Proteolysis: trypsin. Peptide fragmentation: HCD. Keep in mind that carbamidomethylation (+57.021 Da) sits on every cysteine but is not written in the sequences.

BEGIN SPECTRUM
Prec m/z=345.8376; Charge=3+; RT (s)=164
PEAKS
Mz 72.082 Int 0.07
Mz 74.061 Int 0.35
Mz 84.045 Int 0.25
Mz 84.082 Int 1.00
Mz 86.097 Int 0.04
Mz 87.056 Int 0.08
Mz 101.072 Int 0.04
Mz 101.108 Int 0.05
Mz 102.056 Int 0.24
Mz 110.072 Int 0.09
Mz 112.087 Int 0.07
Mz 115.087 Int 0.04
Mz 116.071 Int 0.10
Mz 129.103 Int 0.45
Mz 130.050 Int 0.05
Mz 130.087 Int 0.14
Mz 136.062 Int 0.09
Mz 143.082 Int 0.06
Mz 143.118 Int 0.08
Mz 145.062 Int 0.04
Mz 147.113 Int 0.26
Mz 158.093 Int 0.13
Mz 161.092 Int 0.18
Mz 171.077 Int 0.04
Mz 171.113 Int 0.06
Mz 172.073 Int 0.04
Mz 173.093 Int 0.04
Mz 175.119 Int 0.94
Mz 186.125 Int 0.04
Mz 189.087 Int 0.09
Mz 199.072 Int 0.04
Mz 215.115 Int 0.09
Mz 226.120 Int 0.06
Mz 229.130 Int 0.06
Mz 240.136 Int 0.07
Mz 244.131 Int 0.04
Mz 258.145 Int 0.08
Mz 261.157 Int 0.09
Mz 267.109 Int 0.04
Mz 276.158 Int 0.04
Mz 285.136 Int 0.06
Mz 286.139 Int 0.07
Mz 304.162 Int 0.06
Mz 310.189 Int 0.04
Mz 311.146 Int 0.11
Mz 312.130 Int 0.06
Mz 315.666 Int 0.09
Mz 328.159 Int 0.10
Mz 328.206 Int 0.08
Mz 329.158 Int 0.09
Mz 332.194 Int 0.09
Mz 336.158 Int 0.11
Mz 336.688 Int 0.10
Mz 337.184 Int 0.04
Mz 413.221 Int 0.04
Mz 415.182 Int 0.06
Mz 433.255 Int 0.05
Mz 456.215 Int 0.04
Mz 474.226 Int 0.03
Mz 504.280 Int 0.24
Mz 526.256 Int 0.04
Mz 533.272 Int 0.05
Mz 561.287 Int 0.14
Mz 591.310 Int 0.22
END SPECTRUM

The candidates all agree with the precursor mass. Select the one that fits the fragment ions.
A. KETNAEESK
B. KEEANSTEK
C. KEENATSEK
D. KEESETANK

The answer is D.

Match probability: 0.98
Labelled peaks:
84.082 → imm(K-17)
129.103 → y1-18
74.061 → y1^2
147.113 → y1
84.045 → imm(E-18)
102.056 → imm(E)
130.087 → y1-17
332.194 → y3
261.157 → y2
87.056 → imm(N)
258.145 → b2
240.136 → b2-18
101.108 → a1
456.215 → b4-18
244.131 → y2-17
474.226 → b4